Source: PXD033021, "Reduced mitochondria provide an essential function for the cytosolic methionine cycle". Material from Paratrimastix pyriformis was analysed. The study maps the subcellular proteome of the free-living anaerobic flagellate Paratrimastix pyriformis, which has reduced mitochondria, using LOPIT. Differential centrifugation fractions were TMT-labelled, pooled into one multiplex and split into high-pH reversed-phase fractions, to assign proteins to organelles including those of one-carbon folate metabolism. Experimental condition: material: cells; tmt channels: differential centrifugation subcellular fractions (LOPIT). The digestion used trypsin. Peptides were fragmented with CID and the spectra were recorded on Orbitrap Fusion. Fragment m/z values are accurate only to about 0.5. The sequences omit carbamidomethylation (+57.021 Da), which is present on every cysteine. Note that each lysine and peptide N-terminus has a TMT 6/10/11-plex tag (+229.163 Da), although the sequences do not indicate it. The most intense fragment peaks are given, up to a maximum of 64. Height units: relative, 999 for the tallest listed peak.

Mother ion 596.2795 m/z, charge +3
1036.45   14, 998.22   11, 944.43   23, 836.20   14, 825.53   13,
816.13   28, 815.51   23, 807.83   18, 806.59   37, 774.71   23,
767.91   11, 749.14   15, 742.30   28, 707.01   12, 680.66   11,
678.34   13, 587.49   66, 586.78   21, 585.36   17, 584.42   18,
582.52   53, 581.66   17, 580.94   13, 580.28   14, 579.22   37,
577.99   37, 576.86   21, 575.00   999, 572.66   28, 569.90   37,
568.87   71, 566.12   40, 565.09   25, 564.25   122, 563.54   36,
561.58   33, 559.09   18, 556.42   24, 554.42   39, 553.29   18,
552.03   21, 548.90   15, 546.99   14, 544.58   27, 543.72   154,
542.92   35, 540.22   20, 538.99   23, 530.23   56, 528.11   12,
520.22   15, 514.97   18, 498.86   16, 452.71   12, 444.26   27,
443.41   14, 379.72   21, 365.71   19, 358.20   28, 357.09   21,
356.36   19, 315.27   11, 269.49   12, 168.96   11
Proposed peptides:
- RGGEEEGYTM(ox)GAER - high, 90%
Modifications: oxidation on M10
Backbone bonds with an ion: 6 of 13
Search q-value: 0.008
Protein match: Uncharacterized protein (PAPYR_9221, A0ABQ8U8V7)
Residues: 187-200
Precursor neutral mass: 1785.817 Da
Order not shown by the fragments: R1-E5, M10-A12, E13-R14
Explained peaks:
1036.45   14 unknown, 998.22   11 unknown, 944.43   23 b7, 836.20   14 unknown, 825.53   13 unknown,
816.13   28 unknown, 815.51   23 unknown, 807.83   18 unknown, 806.59   37 unknown, 774.71   23 unknown,
767.91   11 unknown, 749.14   15 unknown, 742.30   28 b12^2, 707.01   12 unknown, 680.66   11 unknown,
678.34   13 unknown, 587.49   66 unknown, 586.78   21 unknown, 585.36   17 unknown, 584.42   18 unknown,
582.52   53 unknown, 581.66   17 unknown, 580.94   13 unknown, 580.28   14 y5+i, 579.22   37 y5,
577.99   37 unknown, 576.86   21 unknown, 575.00   999 unknown, 572.66   28 unknown, 569.90   37 unknown,
568.87   71 unknown, 566.12   40 unknown, 565.09   25 unknown, 564.25   122 unknown, 563.54   36 unknown,
561.58   33 unknown, 559.09   18 unknown, 556.42   24 unknown, 554.42   39 b8^2, 553.29   18 unknown,
552.03   21 unknown, 548.90   15 unknown, 546.99   14 unknown, 544.58   27 unknown, 543.72   154 unknown,
542.92   35 unknown, 540.22   20 unknown, 538.99   23 unknown, 530.23   56 unknown, 528.11   12 unknown,
520.22   15 unknown, 514.97   18 unknown, 498.86   16 unknown, 452.71   12 unknown, 444.26   27 b6^2,
443.41   14 unknown, 379.72   21 b5^2, 365.71   19 unknown, 358.20   28 unknown, 357.09   21 unknown,
356.36   19 unknown, 315.27   11 unknown, 269.49   12 unknown, 168.96   11 unknown